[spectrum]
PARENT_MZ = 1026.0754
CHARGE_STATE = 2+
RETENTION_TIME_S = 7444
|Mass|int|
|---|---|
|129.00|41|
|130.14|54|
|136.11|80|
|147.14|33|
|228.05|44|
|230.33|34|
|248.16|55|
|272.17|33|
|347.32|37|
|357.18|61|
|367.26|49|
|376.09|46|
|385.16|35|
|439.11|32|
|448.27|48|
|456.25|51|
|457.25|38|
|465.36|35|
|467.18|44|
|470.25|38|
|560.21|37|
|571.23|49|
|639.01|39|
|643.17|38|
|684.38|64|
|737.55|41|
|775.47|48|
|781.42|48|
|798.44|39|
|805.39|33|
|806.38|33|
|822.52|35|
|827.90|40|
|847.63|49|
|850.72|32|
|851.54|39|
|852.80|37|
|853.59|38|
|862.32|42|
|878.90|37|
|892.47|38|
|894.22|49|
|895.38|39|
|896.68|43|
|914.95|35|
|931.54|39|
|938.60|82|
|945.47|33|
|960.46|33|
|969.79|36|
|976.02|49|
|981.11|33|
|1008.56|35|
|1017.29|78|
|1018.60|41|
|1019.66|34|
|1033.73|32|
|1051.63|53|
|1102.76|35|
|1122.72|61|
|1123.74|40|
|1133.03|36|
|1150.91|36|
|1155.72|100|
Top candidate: LNEVDLVLHSLEQITVTK (0.99)
PTMs: none
Theoretical neutral mass: 2050.1310 Da
Error: +2.5 ppm
Backbone bonds with an ion: 12 of 17
Stretches of unproven order: L1-N2, V7-L8, L11-I14
Annotated peaks:
147.14 y1
228.05 b2
248.16 y2
347.32 y3
357.18 b3
448.27 y4
456.25 b4
571.23 b5
684.38 b6
798.44 y14(2+)
931.54 y8
1017.29 p-18(2+)
1018.60 y9
1155.72 y10

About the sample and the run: Proteins were digested with trypsin. How were the spectra acquired? On Orbitrap Fusion, using HCD. Fragments were measured at unit resolution, so match them within 0.5 m/z.